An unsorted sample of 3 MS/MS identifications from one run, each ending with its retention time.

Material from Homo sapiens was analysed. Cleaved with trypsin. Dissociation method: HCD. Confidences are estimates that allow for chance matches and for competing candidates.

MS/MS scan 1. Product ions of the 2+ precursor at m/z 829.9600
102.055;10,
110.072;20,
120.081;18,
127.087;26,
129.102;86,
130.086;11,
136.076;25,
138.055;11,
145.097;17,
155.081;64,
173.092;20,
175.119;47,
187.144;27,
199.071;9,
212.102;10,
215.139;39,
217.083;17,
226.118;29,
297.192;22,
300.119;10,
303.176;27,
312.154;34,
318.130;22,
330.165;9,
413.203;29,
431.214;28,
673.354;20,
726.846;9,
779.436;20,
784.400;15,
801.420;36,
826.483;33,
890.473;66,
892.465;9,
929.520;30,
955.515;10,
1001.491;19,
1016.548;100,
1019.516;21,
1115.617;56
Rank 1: LTDTLVSKQQLEQR
Probability: 0.99
Annotation:
102.055;10 [immonium E],
110.072;20 [unassigned],
120.081;18 [unassigned],
127.087;26 [unassigned],
129.102;86 [unassigned],
130.086;11 [unassigned],
136.076;25 [unassigned],
138.055;11 [unassigned],
145.097;17 [unassigned],
155.081;64 [unassigned],
173.092;20 [unassigned],
175.119;47 [y1],
187.144;27 [a2],
199.071;9 [TD-H2O internal],
212.102;10 [unassigned],
215.139;39 [b2],
217.083;17 [TD internal],
226.118;29 [unassigned],
297.192;22 [unassigned],
300.119;10 [TDT-H2O internal],
303.176;27 [y2],
312.154;34 [b3-H2O],
318.130;22 [TDT internal],
330.165;9 [b3],
413.203;29 [b4-H2O],
431.214;28 [b4],
673.354;20 [unassigned],
726.846;9 [unassigned],
779.436;20 [unassigned],
784.400;15 [y6-NH3],
801.420;36 [y6],
826.483;33 [unassigned],
890.473;66 [unassigned],
892.465;9 [unassigned],
929.520;30 [y7],
955.515;10 [unassigned],
1001.491;19 [unassigned],
1016.548;100 [y8],
1019.516;21 [unassigned],
1115.617;56 [y9]
RT (min): 36.4

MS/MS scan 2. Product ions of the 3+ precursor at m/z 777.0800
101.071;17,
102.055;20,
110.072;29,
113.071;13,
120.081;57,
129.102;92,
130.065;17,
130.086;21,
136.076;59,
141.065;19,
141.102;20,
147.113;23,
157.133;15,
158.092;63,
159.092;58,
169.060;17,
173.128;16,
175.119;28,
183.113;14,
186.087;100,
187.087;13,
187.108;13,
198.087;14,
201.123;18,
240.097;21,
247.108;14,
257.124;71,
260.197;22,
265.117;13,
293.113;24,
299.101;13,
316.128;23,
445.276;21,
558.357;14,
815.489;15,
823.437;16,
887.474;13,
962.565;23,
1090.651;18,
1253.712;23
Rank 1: NAALWEYEVYKFKEIGQLK
Probability: 0.99
Annotation:
101.071;17 [immonium Q],
102.055;20 [immonium E],
110.072;29 [unassigned],
113.071;13 [unassigned],
120.081;57 [immonium F],
129.102;92 [y1-H2O],
130.065;17 [unassigned],
130.086;21 [y1-NH3],
136.076;59 [immonium Y],
141.065;19 [unassigned],
141.102;20 [unassigned],
147.113;23 [y1],
157.133;15 [unassigned],
158.092;63 [a2],
159.092;58 [immonium W],
169.060;17 [b2-NH3],
173.128;16 [unassigned],
175.119;28 [unassigned],
183.113;14 [unassigned],
186.087;100 [b2],
187.087;13 [unassigned],
187.108;13 [unassigned],
198.087;14 [unassigned],
201.123;18 [unassigned],
240.097;21 [b3-NH3],
247.108;14 [unassigned],
257.124;71 [b3],
260.197;22 [y2],
265.117;13 [EY-CO internal],
293.113;24 [EY internal],
299.101;13 [unassigned],
316.128;23 [WE internal],
445.276;21 [y4],
558.357;14 [y5],
815.489;15 [y7],
823.437;16 [unassigned],
887.474;13 [y14 2+],
962.565;23 [y8],
1090.651;18 [y9],
1253.712;23 [y10]
RT (min): 170.1

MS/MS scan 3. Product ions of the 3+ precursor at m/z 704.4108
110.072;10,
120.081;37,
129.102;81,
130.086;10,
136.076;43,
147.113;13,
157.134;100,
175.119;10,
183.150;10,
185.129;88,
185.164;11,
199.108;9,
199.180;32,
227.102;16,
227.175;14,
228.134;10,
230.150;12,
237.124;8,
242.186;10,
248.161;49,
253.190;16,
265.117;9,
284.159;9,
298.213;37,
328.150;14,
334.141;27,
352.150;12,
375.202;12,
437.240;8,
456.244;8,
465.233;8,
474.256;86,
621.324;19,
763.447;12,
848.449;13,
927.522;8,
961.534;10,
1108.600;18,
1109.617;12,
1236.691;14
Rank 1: ALLLSTYIKFINLFPETK
Probability: 0.99
Annotation:
110.072;10 [unassigned],
120.081;37 [immonium F],
129.102;81 [y1-H2O],
130.086;10 [y1-NH3],
136.076;43 [immonium Y],
147.113;13 [y1],
157.134;100 [a2],
175.119;10 [unassigned],
183.150;10 [unassigned],
185.129;88 [b2],
185.164;11 [unassigned],
199.108;9 [PE-CO internal],
199.180;32 [LL-CO internal],
227.102;16 [PE internal],
227.175;14 [LL internal],
228.134;10 [IN internal],
230.150;12 [y2-H2O],
237.124;8 [TY-CO internal],
242.186;10 [IK internal],
248.161;49 [y2],
253.190;16 [unassigned],
265.117;9 [TY internal],
284.159;9 [unassigned],
298.213;37 [b3],
328.150;14 [PET internal],
334.141;27 [STY-H2O internal],
352.150;12 [STY internal],
375.202;12 [FIN internal],
437.240;8 [unassigned],
456.244;8 [y4-H2O],
465.233;8 [LSTY internal],
474.256;86 [y4],
621.324;19 [y5],
763.447;12 [unassigned],
848.449;13 [y7],
927.522;8 [unassigned],
961.534;10 [y8],
1108.600;18 [y9],
1109.617;12 [unassigned],
1236.691;14 [y10]
RT (min): 229.3